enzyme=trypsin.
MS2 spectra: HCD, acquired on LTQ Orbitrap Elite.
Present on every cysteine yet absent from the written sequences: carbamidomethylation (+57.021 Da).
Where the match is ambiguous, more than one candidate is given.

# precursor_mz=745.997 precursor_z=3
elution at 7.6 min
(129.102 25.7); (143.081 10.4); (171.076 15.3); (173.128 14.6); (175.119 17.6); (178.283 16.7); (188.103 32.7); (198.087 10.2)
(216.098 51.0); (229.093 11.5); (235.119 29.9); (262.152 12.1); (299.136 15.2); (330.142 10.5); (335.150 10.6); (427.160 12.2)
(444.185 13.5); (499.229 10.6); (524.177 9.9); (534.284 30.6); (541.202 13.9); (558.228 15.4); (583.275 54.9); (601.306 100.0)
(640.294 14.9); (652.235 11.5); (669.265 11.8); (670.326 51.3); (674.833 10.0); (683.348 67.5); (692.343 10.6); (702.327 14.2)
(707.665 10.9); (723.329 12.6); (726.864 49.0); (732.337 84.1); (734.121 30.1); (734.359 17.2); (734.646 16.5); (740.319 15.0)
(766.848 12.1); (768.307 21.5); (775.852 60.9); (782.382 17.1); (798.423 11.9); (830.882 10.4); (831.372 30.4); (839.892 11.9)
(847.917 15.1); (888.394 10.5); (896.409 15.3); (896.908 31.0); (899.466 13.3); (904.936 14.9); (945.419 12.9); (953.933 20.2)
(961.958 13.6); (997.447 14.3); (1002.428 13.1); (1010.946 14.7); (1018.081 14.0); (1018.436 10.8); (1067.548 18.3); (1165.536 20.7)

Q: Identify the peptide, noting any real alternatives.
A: NTNNNQSPSNPATKS[+79.9663]PSNQR, probability 98%

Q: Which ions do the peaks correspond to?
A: y1 175.119; y5 601.306; y6 768.307; y7 896.409; y8 997.447; y8²⁺ 499.229; y10 1165.536; y10²⁺ 583.275; y11²⁺ 640.294; y13²⁺ 732.337; y14²⁺ 775.852; y15²⁺ 839.892; y16²⁺ 896.908; y17²⁺ 953.933; y18²⁺ 1010.946; b2 216.098; b3 330.142; b4 444.185; b5 558.228; y6-H3PO4 670.326; y7-H3PO4 798.423; y8-H3PO4 899.466; y10-H3PO4²⁺ 534.284; y13-H3PO4²⁺ 683.348; y13-H2O²⁺ 723.329; y14-H3PO4²⁺ 726.864; y14-H2O²⁺ 766.848; y15-H2O²⁺ 830.882; y15-NH3²⁺ 831.372; y16-H3PO4²⁺ 847.917; y16-NH3²⁺ 888.394; y17-H3PO4²⁺ 904.936; y17-NH3²⁺ 945.419; y18-H3PO4²⁺ 961.958; y18-NH3²⁺ 1002.428; b2-H2O 198.087; b4-NH3 427.160; b5-NH3 541.202; b6-NH3 669.265; a2 188.103; parent-NH3³⁺ 740.319; int NN 229.093; int PSN 299.136

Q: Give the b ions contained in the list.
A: b2, b3, b4 and b5.